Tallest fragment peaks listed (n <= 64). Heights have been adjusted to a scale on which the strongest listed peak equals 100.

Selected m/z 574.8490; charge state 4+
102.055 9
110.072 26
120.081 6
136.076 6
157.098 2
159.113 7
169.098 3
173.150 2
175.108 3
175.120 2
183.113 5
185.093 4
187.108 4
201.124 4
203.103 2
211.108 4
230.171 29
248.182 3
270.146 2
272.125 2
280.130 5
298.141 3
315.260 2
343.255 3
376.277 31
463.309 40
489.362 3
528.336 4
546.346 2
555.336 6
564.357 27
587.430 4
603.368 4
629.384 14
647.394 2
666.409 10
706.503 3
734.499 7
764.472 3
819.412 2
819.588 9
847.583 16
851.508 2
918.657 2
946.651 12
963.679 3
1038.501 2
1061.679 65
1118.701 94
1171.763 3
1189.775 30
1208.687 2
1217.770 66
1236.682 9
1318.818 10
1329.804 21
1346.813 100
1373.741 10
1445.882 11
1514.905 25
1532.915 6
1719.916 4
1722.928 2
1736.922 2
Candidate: [TMT6plex]-K[TMT6plex]FIVDGVEVSVTTSK[TMT6plex] - firm
Modified residues: a TMT 6/10/11-plex tag on the N-terminus, a TMT 6/10/11-plex tag on K1 and a TMT 6/10/11-plex tag on K15
Calculated mass: 2295.3658 Da
Mass error: +0.5 ppm
Matched intensity: 80%
Cleavages seen: 13 of 14
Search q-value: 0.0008
Protein: STE20-like serine/threonine-protein kinase (SLK, Q9H2G2)
Order taken from the database: V11-T12
Fragment matches: 376.277 is y(1), 463.309 is y(2), 564.357 is y(3), 764.472 is y(5), 851.508 is y(6), 587.430 is b(1), 734.499 is b(2), 847.583 is b(3), 946.651 is b(4), 1061.679 is b(5), 1118.701 is b(6), 1217.770 is b(7), 1346.813 is b(8), 1445.882 is b(9), 1532.915 is b(10), 546.346 is y(3)-H2O, 647.394 is y(4)-H2O, 1514.905 is b(10)-H2O, 706.503 is a(2), 819.588 is a(3), 918.657 is a(4), 1189.775 is a(7), 1318.818 is a(8), 157.098 is int(GV), 159.113 is int(VS-CO), 169.098 is int(VS-H2O), 175.108 is int(TT-CO), 183.113 is int(VT-H2O), 185.093 is int(TT-H2O), 187.108 is int(VS), 201.124 is int(VT), 203.103 is int(TT), 272.125 is int(VDG), 102.055 is E immonium, 120.081 is F immonium, 230.171 is tag ion

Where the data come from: The material is from Homo sapiens. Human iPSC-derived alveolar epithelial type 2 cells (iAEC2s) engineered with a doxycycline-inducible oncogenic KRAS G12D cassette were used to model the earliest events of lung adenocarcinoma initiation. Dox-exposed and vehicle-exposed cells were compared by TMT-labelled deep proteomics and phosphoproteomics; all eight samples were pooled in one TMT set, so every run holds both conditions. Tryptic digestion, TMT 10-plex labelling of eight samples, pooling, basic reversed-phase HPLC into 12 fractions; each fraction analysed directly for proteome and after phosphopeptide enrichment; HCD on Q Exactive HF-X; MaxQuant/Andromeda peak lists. Sample conditions: strain: iPSC line with NKX2-1 GFP and SFTPC tdTomato reporters; material: iPSC-derived alveolar epithelial type 2 cells; genotype: doxycycline-inducible KRAS G12D in AAVS1; extract: whole proteome; tmt mix: doxycycline vs vehicle. Protease for the digest: trypsin. Source instrument: Q Exactive HF-X. Fragments with a clear isotope pattern were recalculated as singly charged ions.